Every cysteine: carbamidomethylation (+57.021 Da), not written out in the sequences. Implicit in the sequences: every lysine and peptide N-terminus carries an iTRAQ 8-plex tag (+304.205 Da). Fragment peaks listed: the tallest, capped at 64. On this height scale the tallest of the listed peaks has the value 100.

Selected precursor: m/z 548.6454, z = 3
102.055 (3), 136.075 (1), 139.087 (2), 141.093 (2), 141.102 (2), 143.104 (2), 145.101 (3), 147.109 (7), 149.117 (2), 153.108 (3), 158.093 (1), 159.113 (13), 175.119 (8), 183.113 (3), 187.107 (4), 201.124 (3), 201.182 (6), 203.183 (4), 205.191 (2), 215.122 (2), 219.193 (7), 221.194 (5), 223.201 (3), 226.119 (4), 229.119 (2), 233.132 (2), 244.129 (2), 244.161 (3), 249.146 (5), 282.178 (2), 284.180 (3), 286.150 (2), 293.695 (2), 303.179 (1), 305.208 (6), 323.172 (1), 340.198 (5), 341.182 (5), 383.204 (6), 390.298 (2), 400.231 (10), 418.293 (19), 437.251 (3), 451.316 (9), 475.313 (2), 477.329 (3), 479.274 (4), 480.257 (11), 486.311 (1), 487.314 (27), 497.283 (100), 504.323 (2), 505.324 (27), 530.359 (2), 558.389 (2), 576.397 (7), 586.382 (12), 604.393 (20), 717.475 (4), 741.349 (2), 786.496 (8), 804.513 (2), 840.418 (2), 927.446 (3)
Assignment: LSVISVEDPPQR
Estimated confidence: 99%
Alternatives: none
Monoisotopic mass: 1642.9197 Da | Intensity explained: 76% | Cleavages seen: 10 of 11 | Protein: Electron transfer flavoprotein subunit beta (ETFB, A0A452EW92) | Position in protein: 222-233 | Taxon: Capra hircus | Neutral mass: 1642.914 Da
Interpreted peaks: E immonium (102.055), y1-NH3 (158.093), int SV-CO (159.113), y1 (175.119), int IS-H2O (183.113), int SV (187.107), int IS (201.124), int PQ (226.119), int VE (229.119), y4++ (249.146), y2-NH3 (286.150), y2 (303.179), int PPQ (323.172), y3-NH3 (383.204), a1 (390.298), y3 (400.231), b1 (418.293), a2 (477.329), y4-H2O (479.274), y4-NH3 (480.257), b2-H2O (487.314), y4 (497.283), b2 (505.324), a3 (576.397), b3-H2O (586.382), b3 (604.393), b4 (717.475), y6 (741.349), b5-H2O (786.496), b5 (804.513), y7 (840.418), y8 (927.446)

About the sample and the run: Organism of origin: Capra hircus. The sample: strain: Anhui white goat; material: ovary; itraq mix: prepubertal and pubertal ovaries. Proteolysis: trypsin. Measurements were performed with Q Exactive HF as the instrument.